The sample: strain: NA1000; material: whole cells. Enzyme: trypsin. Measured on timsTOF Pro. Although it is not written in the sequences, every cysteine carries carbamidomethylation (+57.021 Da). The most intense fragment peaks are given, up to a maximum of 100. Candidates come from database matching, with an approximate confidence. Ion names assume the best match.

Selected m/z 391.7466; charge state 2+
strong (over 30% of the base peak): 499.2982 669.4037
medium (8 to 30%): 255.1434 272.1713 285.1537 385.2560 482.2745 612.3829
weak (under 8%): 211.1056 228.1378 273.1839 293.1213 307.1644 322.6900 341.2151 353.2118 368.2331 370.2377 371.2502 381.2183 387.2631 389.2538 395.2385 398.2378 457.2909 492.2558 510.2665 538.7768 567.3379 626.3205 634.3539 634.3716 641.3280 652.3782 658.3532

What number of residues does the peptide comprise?
7 residues long.

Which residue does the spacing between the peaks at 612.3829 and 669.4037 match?
Taking the difference yields 57.0208, in agreement with glycine (G), residue mass 57.0215.

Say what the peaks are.
ion	m/z
y2-NH3	255.1434
y2	272.1713
int(GIN)	285.1537
int(INI)	341.2151
y3-NH3	368.2331
y3	385.2560
b4	398.2378
y4-NH3	482.2745
y4	499.2982
y5	612.3829
y6-NH3	652.3782
y6	669.4037

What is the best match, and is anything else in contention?
LGINIPR
Conf.: high, 99%

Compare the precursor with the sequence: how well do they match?
We calculate m/z 391.7478, so the error is -3.0 ppm.

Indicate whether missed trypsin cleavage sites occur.
There are none.

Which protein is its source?
Imidazolonepropionase related amidohydrolase (CCNA_02050, A0A0H3C824), residues 402 to 408.